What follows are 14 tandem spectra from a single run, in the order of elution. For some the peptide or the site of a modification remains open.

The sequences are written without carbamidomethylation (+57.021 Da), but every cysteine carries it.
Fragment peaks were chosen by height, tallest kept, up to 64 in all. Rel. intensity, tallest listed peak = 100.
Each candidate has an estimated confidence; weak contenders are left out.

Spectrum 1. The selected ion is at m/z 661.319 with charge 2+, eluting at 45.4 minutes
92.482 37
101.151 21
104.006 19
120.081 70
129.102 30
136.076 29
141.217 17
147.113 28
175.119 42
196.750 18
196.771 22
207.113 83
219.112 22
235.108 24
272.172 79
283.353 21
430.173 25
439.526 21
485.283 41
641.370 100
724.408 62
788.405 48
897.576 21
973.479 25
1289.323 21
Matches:
1. SFNNAM(+15.99)GVNVPR (confident, 99%)
Fragment assignments: 641.37 [y6], 207.11 [a2], 272.17 [y2], 120.08 [imm(F)], 724.41 [y7-CH4SO], 788.41 [y7], 175.12 [y1], 485.28 [y4], 973.48 [y9], 235.11 [b2]

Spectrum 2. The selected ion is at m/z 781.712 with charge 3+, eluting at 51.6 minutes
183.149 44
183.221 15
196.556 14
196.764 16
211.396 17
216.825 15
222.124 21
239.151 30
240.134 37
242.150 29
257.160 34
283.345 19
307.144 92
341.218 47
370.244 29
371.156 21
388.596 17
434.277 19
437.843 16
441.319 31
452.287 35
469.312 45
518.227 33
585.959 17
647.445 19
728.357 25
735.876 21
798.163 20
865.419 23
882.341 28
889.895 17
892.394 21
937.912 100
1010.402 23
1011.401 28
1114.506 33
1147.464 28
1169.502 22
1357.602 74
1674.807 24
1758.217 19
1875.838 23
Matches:
1. KQLVPGSEFPLHQENSNMCK (fairly confident, 90%)
Fragment assignments: 937.91 [y16(2+)], 307.14 [y2], 1357.60 [y11], 341.22 [int QLV], 469.31 [b4], 240.13 [b2-NH3], 452.29 [b4-NH3], 257.16 [b2], 518.23 [int PGSEF], 441.32 [a4], 239.15 [b2-H2O], 242.15 [int QL], 370.24 [b3], 1011.40 [y8+i], 1147.46 [y9], 882.34 [y7], 1010.40 [y8], 371.16 [int PGSE]

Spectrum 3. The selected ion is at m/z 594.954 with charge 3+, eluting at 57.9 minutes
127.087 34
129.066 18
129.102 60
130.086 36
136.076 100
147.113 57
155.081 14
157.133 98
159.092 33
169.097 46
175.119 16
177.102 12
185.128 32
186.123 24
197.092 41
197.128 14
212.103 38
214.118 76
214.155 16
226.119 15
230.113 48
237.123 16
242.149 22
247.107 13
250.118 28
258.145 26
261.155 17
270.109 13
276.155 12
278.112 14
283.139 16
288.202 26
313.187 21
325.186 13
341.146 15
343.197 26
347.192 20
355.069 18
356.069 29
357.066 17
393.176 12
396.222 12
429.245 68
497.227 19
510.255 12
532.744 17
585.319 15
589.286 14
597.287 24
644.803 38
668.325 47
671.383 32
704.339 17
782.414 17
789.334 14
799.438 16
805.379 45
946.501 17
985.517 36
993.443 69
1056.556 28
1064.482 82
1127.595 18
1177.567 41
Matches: not identified

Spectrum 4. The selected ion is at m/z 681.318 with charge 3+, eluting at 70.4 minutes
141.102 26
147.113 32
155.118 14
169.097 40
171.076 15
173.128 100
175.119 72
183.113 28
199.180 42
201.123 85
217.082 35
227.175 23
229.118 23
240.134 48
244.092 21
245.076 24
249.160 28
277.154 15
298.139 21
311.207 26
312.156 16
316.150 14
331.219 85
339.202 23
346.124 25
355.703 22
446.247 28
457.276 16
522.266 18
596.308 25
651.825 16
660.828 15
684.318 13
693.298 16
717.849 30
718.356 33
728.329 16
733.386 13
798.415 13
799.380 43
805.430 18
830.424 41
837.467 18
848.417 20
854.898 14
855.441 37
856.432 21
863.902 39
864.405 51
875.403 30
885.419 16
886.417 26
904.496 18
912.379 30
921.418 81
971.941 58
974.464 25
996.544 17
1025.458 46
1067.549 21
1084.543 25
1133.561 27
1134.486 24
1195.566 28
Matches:
1. VTDEYNESLVFSPDDRR (confident, 99%)
Fragment assignments: 173.13 [a2], 201.12 [b2], 331.22 [y2], 921.42 [y15(2+)], 175.12 [y1], 971.94 [y16(2+)], 864.41 [y14(2+)+i], 799.38 [y13(2+)], 863.90 [y14(2+)], 217.08 [int TD], 718.36 [y12(2+)+i], 717.85 [y12(2+)], 875.40 [y7-NH3], 183.11 [b2-H2O], 446.25 [y3], 596.31 [y10(2+)], 346.12 [int TDE], 974.46 [y8-NH3], 245.08 [int DE], 244.09 [int NE], 298.14 [b3-H2O], 728.33 [y6-NH3], 651.83 [y11-H2O(2+)], 660.83 [y11(2+)], 854.90 [y14-H2O(2+)], 316.15 [b3]

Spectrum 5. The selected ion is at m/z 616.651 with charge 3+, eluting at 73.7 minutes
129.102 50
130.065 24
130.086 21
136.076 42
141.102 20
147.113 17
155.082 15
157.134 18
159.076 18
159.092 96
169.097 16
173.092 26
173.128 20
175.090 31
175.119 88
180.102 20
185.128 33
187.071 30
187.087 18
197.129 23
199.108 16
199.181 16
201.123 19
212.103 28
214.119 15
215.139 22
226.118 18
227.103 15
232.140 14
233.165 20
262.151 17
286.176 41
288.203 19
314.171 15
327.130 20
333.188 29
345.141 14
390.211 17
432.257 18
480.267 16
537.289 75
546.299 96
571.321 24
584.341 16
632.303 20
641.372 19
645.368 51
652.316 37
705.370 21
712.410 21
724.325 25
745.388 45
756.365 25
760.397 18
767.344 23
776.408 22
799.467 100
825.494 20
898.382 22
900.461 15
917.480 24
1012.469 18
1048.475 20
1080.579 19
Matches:
1. KPQYDIWGNTVNVASR (confident, 99%)
Fragment assignments: 159.09 [imm(W)], 546.30 [y5], 175.12 [y1], 645.37 [y6], 745.39 [b6], 136.08 [imm(Y)], 333.19 [y3], 917.48 [y9], 632.30 [b5], 432.26 [y4], 262.15 [y2], 169.10 [b3-NH3(2+)], 900.46 [y9-NH3]

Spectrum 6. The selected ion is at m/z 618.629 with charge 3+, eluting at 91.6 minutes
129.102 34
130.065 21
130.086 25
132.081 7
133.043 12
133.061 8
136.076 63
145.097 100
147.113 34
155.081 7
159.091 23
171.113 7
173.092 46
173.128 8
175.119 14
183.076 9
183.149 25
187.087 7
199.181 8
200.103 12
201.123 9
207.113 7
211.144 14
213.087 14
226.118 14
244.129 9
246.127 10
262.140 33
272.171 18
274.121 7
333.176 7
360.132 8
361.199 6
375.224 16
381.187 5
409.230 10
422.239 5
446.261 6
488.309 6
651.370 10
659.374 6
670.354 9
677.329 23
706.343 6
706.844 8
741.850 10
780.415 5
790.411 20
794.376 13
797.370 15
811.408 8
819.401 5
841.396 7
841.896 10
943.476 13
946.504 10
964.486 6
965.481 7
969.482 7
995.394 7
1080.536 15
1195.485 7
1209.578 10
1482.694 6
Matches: unknown

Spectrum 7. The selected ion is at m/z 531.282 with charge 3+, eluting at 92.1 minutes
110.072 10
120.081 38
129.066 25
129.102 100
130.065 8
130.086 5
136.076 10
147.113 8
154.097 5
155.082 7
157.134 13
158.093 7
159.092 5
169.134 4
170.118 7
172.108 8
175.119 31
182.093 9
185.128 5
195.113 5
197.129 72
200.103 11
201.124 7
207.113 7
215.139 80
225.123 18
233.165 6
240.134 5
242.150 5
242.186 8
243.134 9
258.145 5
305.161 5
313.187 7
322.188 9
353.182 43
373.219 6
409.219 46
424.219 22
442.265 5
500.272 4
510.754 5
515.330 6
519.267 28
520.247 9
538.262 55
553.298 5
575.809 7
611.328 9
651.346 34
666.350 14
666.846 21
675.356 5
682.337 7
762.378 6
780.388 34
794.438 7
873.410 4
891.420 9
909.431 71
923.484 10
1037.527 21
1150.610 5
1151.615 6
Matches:
1. EIQALKEELESFR (confident, 99%)
Fragment assignments: 215.14 [a2], 909.43 [y7], 538.26 [y4], 409.22 [y3], 353.18 [b3-H2O], 120.08 [imm(F)], 651.35 [y5], 780.39 [y6], 175.12 [y1], 519.27 [y8(2+)], 424.22 [b4-H2O], 1037.53 [y8], 666.85 [y11-NH3(2+)], 225.12 [b2-H2O], 666.35 [y11-H2O(2+)], 157.13 [int AL-CO], 200.10 [int QA], 923.48 [b8-H2O], 611.33 [y10(2+)], 322.19 [y2], 520.25 [y4-H2O], 243.13 [b2], 891.42 [y7-H2O], 242.19 [int LK], 172.11 [int QA-CO], 575.81 [y9(2+)], 794.44 [b7-H2O], 313.19 [int IQA], 158.09 [y1-NH3], 762.38 [y6-H2O], 1151.62 [y9+i], 1150.61 [y9], 242.15 [int IQ], 305.16 [y2-NH3], 240.13 [int KE-H2O], 185.13 [int AL], 510.75 [y8-NH3(2+)], 442.27 [int ALKE], 258.15 [int KE], 675.36 [y11(2+)], 500.27 [int LKEE]

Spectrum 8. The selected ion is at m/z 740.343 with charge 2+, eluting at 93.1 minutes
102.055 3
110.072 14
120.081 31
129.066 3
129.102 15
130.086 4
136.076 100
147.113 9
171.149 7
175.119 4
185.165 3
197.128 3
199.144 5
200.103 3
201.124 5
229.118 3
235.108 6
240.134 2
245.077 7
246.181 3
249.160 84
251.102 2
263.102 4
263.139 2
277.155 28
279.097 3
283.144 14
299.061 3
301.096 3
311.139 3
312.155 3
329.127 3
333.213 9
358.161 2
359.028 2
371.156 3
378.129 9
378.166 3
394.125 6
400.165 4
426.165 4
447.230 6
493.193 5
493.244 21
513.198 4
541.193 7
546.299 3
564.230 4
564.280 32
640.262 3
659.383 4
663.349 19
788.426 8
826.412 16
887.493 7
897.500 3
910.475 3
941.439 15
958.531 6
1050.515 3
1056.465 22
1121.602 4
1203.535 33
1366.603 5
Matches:
1. IYFDDYVACSVK (confident, 99%)
Fragment assignments: 136.08 [imm(Y)], 249.16 [a2], 1203.54 [y10], 564.28 [y5], 120.08 [imm(F)], 277.16 [b2], 1056.47 [y9], 493.24 [y4], 663.35 [y6], 826.41 [y7], 941.44 [y8], 129.10 [y1-H2O], 283.14 [int YF-CO], 333.21 [y3], 378.13 [int FDD], 147.11 [y1], 541.19 [int YFDD], 394.13 [int DDY], 235.11 [int FD-CO], 1366.60 [y11], 493.19 [int DDYV], 263.10 [int FD], 426.17 [int YFD], 130.09 [y1-NH3], 246.18 [y2], 279.10 [int DY], 311.14 [int YF], 378.17 [int DYV], 263.14 [int YV], 251.10 [int DY-CO]

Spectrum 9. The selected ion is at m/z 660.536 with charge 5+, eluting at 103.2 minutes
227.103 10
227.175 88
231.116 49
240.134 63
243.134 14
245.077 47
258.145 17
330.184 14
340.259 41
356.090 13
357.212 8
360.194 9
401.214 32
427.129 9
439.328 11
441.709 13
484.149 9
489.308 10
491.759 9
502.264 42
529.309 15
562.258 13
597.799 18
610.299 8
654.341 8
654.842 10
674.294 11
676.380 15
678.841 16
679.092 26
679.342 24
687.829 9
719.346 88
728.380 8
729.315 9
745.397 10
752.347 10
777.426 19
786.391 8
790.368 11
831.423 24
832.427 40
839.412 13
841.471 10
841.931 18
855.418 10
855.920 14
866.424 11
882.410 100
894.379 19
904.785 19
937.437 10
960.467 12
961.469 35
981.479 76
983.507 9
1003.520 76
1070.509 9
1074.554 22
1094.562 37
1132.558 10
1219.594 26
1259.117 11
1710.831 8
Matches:
1. GTVVMVPVYTLHRDPDLWSEPETFKPER (fairly confident, 90%)
Fragment assignments: 981.48 [y24(3+)], 1003.52 [y8], 240.13 [b3-H2O], 502.26 [y8(2+)], 401.21 [y3], 1219.59 [y10], 904.79 [y22(3+)], 777.43 [y6], 258.15 [b3], 529.31 [y4], 676.38 [y5], 330.18 [int VVM], 839.41 [y20(3+)], 1132.56 [y9], 360.19 [int PVY], 610.30 [y10(2+)], 357.21 [b4]

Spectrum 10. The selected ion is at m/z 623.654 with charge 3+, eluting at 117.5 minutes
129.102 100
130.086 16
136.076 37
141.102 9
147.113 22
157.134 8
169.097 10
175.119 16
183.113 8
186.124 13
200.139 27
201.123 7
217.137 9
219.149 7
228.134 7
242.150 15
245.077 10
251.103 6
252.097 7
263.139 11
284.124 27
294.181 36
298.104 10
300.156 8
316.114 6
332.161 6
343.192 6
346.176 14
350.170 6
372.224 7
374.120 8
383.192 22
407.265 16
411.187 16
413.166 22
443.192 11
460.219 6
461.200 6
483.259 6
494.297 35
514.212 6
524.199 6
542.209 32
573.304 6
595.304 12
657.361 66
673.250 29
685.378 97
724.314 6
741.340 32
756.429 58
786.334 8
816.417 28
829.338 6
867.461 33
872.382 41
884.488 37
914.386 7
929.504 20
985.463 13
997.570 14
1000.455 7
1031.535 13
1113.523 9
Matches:
1. AKPADEEMLQVYSLFK (confident, 99%)
Fragment assignments: 129.10 [y1-H2O], 657.36 [y5], 756.43 [y6], 872.38 [b8], 136.08 [imm(Y)], 884.49 [y7], 294.18 [y2], 494.30 [y4], 867.46 [y7-NH3], 542.21 [int PADEE], 741.34 [b7], 673.25 [int PADEEM], 284.12 [int PAD], 200.14 [b2], 147.11 [y1], 413.17 [int PADE], 407.27 [y3], 130.09 [y1-NH3], 242.15 [int LQ], 997.57 [y8], 985.46 [b9], 263.14 [int VY], 298.10 [int ADE-H2O], 169.10 [int PA], 245.08 [int DE], 1113.52 [b10], 141.10 [int PA-CO], 183.11 [b2-NH3], 374.12 [int DEE], 228.13 [int QV], 201.12 [int SL], 332.16 [int VYS-H2O], 316.11 [int ADE], 350.17 [int VYS], 251.10 [int YS], 483.26 [b5], 724.31 [b7-NH3]

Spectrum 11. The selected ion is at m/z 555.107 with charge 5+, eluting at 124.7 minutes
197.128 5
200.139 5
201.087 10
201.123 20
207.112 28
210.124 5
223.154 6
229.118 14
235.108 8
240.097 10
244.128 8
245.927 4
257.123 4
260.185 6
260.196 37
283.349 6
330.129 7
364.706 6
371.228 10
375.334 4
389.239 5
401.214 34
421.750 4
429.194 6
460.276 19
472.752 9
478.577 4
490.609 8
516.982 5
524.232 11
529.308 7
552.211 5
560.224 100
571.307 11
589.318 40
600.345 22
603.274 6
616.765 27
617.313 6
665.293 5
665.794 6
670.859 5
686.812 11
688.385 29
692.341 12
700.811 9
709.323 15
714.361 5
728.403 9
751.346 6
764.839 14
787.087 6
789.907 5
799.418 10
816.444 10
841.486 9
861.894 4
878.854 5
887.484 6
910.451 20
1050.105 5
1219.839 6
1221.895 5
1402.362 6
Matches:
1. QQQLHIVDLLDKEIQELQAKPER (fairly confident, 90%)
Fragment assignments: 401.21 [y3], 600.35 [y5], 240.10 [b2-NH3], 728.40 [y6], 841.49 [y7], 472.75 [b8-H2O(2+)], 529.31 [y4], 617.31 [b5-H2O], 364.71 [y6(2+)], 670.86 [y11(2+)], 257.12 [b2]

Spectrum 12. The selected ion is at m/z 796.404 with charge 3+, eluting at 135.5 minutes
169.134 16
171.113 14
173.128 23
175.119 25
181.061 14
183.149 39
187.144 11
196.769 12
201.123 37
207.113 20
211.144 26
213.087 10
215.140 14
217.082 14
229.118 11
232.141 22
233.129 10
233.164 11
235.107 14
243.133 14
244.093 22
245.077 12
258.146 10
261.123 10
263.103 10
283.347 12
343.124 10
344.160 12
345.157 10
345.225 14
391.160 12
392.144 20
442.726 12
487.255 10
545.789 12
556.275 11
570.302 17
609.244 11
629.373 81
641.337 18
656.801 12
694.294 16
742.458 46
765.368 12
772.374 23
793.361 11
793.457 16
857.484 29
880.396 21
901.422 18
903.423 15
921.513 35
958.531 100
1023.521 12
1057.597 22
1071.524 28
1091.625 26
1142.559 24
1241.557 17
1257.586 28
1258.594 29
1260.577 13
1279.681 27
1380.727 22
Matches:
1. EGGFSPHVSPYTAVTDLGNLLGR (fairly confident, 90%)
Fragment assignments: 958.53 [y9], 629.37 [y6], 742.46 [y7], 857.48 [y8], 175.12 [y1], 244.09 [b3], 1057.60 [y10], 232.14 [y2], 880.40 [b9-H2O], 1241.56 [b12-H2O], 694.29 [b7-H2O], 345.23 [y3], 656.80 [b13-H2O(2+)], 391.16 [b4], 793.36 [b8-H2O]
Further peaks fit a co-eluting peptide: FSQDFDEFLDAGIEMAGHTQK (3+, m/z 796.03): 235.11 [b2], 570.30 [y5], 641.34 [y6], 772.37 [y7], 901.42 [y8], 1071.52 [y10], 1142.56 [y11], 1257.59 [y12]

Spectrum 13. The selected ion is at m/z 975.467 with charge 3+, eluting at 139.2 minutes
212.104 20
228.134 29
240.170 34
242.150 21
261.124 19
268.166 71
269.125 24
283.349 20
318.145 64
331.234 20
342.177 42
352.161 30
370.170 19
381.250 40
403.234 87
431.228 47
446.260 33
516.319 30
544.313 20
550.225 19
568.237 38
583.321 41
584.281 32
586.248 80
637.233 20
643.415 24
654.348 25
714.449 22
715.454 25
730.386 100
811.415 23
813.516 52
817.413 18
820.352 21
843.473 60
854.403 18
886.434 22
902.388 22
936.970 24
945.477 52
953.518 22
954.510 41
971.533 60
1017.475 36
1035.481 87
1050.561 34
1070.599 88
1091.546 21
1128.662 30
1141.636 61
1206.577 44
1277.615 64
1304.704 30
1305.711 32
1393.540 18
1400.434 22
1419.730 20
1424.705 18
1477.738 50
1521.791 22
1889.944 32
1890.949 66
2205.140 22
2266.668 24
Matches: no confident match

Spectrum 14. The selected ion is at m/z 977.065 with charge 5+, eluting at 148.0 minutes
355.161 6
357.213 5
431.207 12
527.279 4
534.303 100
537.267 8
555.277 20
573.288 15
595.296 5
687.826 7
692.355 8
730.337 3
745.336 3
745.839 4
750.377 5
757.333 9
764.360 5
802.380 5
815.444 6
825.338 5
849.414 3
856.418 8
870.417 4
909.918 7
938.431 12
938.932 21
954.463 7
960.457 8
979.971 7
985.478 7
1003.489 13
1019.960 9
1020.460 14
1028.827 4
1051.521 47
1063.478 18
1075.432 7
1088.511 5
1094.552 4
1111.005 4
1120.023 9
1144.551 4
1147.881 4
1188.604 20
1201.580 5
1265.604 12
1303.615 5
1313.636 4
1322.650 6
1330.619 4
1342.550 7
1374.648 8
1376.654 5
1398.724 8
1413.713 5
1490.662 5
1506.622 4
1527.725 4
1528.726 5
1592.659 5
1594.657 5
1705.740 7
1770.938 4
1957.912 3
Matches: unassigned

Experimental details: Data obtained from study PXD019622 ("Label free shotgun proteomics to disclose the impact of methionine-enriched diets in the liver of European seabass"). The origin of the sample is Dicentrarchus labrax. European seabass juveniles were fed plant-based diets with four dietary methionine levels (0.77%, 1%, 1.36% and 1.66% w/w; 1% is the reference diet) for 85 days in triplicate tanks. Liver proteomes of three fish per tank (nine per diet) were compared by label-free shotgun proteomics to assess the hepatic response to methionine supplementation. The sample: material: liver; time: 85 days of feeding. The digesting enzyme was trypsin. Which instrument? Q Exactive.